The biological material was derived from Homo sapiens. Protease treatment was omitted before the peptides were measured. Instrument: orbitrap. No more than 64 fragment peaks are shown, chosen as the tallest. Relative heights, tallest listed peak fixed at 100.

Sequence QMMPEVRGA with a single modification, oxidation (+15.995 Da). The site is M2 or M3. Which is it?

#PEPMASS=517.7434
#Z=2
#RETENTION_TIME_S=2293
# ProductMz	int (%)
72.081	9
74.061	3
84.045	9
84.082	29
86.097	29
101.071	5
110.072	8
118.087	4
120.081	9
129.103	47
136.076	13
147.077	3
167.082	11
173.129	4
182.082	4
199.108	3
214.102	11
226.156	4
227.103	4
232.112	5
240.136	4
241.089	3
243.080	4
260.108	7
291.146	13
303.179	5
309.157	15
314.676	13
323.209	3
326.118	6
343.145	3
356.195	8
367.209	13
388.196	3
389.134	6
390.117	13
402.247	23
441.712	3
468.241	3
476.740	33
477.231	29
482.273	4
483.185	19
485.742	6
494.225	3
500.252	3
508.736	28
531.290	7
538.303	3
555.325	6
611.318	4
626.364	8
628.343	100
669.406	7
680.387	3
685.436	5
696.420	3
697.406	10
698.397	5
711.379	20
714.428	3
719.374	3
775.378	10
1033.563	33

It is on M3, making the peptide QMM[+15.9949]PEVRGA. The assignment to M3 agrees with b2 at 260.108, y7^2 at 388.196 and y7 at 775.378, while the assignment to M2 does not.

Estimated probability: 0.99
Peak assignments:
ion	m/z
imm. V	72.081
imm. E-18	84.045
a1	101.071
y2	147.077
a2	232.112
b2-17	243.080
b2	260.108
y3	303.179
y6^2	314.676
b3-64	343.145
y7-64^2	356.195
y7^2	388.196
b3-18	389.134
b3-17	390.117
y4	402.247
int. PEVR	482.273
precursor-64^2	485.742
precursor-18^2	508.736
y5	531.290
y6-17	611.318
y6	628.343
y7-64	711.379
y7	775.378